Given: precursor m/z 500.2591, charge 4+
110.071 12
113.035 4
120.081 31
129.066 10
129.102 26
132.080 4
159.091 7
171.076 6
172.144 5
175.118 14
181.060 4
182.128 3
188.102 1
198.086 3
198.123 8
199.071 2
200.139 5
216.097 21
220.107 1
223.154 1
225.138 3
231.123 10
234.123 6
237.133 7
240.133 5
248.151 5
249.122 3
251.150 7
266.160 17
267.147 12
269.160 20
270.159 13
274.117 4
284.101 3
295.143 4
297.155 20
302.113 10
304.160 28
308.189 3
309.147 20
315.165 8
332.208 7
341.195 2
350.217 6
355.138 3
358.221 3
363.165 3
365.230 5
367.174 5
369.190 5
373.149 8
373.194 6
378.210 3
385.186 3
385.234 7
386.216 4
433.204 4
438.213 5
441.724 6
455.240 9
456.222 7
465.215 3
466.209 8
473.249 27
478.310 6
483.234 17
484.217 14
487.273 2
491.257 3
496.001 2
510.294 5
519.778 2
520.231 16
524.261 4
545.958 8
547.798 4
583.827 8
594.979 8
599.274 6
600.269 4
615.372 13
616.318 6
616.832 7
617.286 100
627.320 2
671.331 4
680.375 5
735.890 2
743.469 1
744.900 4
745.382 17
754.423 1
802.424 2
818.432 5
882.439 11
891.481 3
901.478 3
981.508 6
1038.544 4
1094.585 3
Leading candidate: AC[Carbamidomethyl]LM[Oxidation]FKHLVHKPSEER
P(correct): 0.90
Error: +4.9 ppm
Share of listed intensity explained: 39%
Precursor neutral mass: 1997.007 Da
Assignments:
mz,ion
110.071,imm. H
120.081,imm. F
175.118,y1
304.160,y2
309.147,y5(2+)
350.217,int HLV
365.230,int VHK
373.194,y6(2+)
433.204,y3
441.724,y7(2+)
478.310,int KHLV
487.273,int HLVH
491.257,y8(2+)
496.001,p-NH3(4+)
520.231,y4
547.798,y9(2+)
599.274,y5-H2O
617.286,y5
627.320,b10(2+)
680.375,y11(2+)
744.900,y12-H2O(2+)
745.382,y6
882.439,y7
981.508,y8
1094.585,y9

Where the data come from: Material from Homo sapiens was analysed. Peptides were fragmented with HCD.